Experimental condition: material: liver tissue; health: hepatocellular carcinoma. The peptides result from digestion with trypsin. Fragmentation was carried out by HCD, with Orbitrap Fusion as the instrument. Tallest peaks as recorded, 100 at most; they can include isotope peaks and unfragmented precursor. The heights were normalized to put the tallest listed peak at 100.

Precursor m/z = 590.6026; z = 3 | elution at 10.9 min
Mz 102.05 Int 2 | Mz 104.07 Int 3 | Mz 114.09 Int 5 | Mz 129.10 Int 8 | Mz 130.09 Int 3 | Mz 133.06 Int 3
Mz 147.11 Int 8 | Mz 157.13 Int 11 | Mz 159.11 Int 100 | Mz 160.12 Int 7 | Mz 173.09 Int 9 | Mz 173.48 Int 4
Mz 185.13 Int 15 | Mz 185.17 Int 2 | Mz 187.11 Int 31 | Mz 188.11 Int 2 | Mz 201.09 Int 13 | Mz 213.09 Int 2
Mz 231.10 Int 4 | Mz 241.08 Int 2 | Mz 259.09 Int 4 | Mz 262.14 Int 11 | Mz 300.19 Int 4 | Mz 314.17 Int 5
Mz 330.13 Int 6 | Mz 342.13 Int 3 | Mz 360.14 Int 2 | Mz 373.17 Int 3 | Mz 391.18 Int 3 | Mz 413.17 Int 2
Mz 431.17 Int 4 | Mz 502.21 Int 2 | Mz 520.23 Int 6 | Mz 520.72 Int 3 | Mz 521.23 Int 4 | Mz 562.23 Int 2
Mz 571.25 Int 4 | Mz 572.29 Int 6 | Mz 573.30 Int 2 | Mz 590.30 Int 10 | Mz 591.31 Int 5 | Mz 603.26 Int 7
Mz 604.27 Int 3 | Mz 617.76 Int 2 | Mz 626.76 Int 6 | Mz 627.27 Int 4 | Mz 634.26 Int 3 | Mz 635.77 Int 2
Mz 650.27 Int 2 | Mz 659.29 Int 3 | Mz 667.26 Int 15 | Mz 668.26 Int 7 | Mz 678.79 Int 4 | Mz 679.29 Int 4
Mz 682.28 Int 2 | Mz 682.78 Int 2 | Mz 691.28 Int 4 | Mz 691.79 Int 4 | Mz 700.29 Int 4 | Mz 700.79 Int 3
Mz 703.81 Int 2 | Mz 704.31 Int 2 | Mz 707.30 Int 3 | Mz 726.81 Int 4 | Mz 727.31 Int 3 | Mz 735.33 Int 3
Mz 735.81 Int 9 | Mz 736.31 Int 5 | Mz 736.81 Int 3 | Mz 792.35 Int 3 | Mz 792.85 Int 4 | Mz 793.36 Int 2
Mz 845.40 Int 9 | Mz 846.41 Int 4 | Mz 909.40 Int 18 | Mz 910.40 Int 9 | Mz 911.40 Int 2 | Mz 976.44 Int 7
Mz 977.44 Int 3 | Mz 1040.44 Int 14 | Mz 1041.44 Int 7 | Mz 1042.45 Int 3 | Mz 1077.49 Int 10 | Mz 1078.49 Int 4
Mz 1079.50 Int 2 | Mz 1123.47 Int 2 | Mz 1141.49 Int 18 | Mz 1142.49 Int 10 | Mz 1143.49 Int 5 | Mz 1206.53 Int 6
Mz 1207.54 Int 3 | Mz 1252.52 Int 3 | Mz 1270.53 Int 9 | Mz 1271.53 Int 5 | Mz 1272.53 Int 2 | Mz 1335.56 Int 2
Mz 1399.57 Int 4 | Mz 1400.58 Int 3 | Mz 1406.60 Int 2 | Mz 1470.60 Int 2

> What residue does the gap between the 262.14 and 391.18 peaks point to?
Here the gap is 129.04, a match for glutamate (E) with its residue mass of 129.04.

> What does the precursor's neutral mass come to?
Neutral mass = 3 × (m/z − 1.00728) = 1768.786 Da.

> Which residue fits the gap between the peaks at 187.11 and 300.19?
The gap comes to 113.08. The residue that fits is leucine or isoleucine (L/I), residue mass 113.08.

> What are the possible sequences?
SVIAEETMK[+114.0429]M[+15.9949]EEDK
Reliability: very high, 99%

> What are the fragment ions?
* 102.05 = imm. E
* 129.10 = y1-H2O
* 130.09 = y1-NH3
* 147.11 = y1
* 157.13 = internal IA-CO
* 159.11 = a2
* 160.12 = a2 isotope
* 173.09 = internal AE-CO
* 185.13 = internal IA
* 187.11 = b2
* 188.11 = b2 isotope
* 201.09 = internal AE
* 213.09 = internal ET-H2O
* 231.10 = internal ET
* 241.08 = internal EE-H2O
* 259.09 = internal EE
* 262.14 = y2
* 300.19 = b3
* 314.17 = internal IAE
* 330.13 = internal AEE
* 342.13 = internal EET-H2O
* 360.14 = internal EET
* 373.17 = y3-H2O
* 391.18 = y3
* 431.17 = internal AEET
* 502.21 = y4-H2O
* 520.23 = y4
* 521.23 = y4 isotope
* 571.25 = y8 2+
* 603.26 = y5-CH4SO
* 604.27 = y5-CH4SO isotope
* 626.76 = y9-H2O 2+
* 627.27 = y9-H2O 2+ isotope
* 635.77 = y9 2+
* 667.26 = y5
* 668.26 = y5 isotope
* 691.28 = y10-H2O 2+
* 691.79 = y10-H2O 2+ isotope
* 700.29 = y10 2+
* 700.79 = y10 2+ isotope
* 703.81 = y11-CH4SO 2+
* 704.31 = y11-CH4SO 2+ isotope
* 735.81 = y11 2+
* 736.31 = y11 2+ isotope
* 736.81 = y11 2+ 2nd isotope
* 792.35 = y12 2+
* 792.85 = y12 2+ isotope
* 793.36 = y12 2+ 2nd isotope
* 845.40 = y6-CH4SO
* 846.41 = y6-CH4SO isotope
* 909.40 = y6
* 910.40 = y6 isotope
* 911.40 = y6 2nd isotope
* 976.44 = y7-CH4SO
* 977.44 = y7-CH4SO isotope
* 1040.44 = y7
* 1041.44 = y7 isotope
* 1042.45 = y7 2nd isotope
* 1077.49 = y8-CH4SO
* 1078.49 = y8-CH4SO isotope
* 1123.47 = y8-H2O
* 1141.49 = y8
* 1142.49 = y8 isotope
* 1143.49 = y8 2nd isotope
* 1206.53 = y9-CH4SO
* 1207.54 = y9-CH4SO isotope
* 1252.52 = y9-H2O
* 1270.53 = y9
* 1271.53 = y9 isotope
* 1272.53 = y9 2nd isotope
* 1399.57 = y10
* 1406.60 = y11-CH4SO
* 1470.60 = y11